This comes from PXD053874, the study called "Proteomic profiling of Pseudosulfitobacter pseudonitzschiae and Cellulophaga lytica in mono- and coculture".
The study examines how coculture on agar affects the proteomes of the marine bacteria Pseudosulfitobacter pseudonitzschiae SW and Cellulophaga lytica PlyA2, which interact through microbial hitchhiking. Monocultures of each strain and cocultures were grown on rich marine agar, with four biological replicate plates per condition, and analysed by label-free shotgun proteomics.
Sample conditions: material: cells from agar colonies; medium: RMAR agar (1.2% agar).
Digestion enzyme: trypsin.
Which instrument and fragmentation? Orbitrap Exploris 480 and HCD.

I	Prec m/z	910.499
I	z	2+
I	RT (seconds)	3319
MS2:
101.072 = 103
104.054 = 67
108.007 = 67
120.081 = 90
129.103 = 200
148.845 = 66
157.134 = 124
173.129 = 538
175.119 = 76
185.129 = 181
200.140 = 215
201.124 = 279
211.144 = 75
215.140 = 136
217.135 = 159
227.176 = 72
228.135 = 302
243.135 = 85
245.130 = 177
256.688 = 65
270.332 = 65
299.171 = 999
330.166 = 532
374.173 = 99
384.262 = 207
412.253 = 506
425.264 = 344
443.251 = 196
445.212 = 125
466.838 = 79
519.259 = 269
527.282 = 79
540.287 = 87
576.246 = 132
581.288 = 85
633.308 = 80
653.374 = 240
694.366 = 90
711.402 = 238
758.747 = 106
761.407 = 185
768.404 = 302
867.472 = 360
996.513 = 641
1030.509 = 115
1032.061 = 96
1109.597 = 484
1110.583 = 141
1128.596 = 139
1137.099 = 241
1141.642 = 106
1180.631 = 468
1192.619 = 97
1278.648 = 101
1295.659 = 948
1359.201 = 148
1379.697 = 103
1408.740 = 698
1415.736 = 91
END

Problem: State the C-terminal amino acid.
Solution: The residue is arginine (R).

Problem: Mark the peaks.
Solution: 175.119 is y_1; 425.264 is y_3; 540.287 is y_4; 653.374 is y_5; 768.404 is y_6; 867.472 is y_7; 996.513 is y_8; 1109.597 is y_9; 1180.631 is y_10; 1295.659 is y_11; 1408.740 is y_12; 761.407 is y_13++; 185.129 is b_2; 299.171 is b_3; 412.253 is b_4; 711.402 is b_7; 1278.648 is y_11-NH3; 694.366 is b_7-NH3; 157.134 is a_2; 384.262 is a_4; 200.140 is int. IN-CO; 215.140 is int. LE-CO; 227.176 is int. IL; 228.135 is int. IN; 243.135 is int. LE

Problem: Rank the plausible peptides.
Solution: AINILDALEVDLDHLR
Estimated confidence: 99%

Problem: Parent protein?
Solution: ATPase AAA-2 domain protein (Celly_2413, F0RHG4, Cellulophaga lytica), residues 45 to 60.